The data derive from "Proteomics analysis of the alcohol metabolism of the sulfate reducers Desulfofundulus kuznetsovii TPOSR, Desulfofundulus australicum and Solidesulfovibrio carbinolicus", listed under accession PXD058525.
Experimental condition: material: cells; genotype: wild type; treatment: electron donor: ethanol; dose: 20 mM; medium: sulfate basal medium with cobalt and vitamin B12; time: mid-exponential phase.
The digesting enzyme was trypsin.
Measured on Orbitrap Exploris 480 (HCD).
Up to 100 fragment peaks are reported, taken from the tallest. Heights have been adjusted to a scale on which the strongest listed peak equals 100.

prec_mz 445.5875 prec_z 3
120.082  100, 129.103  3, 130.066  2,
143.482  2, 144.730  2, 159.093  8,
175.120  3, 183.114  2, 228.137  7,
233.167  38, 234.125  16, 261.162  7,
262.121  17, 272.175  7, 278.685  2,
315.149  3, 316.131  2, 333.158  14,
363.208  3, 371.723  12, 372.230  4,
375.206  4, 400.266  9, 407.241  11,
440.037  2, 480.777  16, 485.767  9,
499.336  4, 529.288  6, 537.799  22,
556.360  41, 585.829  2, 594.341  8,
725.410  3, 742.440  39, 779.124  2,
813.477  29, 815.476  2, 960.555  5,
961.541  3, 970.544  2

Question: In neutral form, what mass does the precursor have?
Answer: Take the m/z, subtract 1.00728, multiply what remains by 3, and you get 1333.741 Da.

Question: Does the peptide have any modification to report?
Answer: No, there is none to report.

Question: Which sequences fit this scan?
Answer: FLNFAWGVKPR 99%

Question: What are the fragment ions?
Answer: 120.082 -> imm(F); 159.093 -> imm(W); 175.120 -> y1+; 228.137 -> int. LN; 233.167 -> a2+; 234.125 -> int. NF-CO; 261.162 -> b2+; 262.121 -> int. NF; 272.175 -> y2+; 278.685 -> y5++; 315.149 -> int. AWG; 333.158 -> int. NFA; 363.208 -> y6-NH3++; 371.723 -> y6++; 375.206 -> b3+; 400.266 -> y3+; 407.241 -> y7++; 480.777 -> y8++; 499.336 -> y4+; 529.288 -> y9-NH3++; 537.799 -> y9++; 556.360 -> y5+; 585.829 -> y10-NH3++; 594.341 -> y10++; 725.410 -> y6-NH3+; 742.440 -> y6+; 813.477 -> y7+; 960.555 -> y8+

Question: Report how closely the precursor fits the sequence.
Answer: The calculated value is m/z 445.5838, and the resulting error is +8.3 ppm.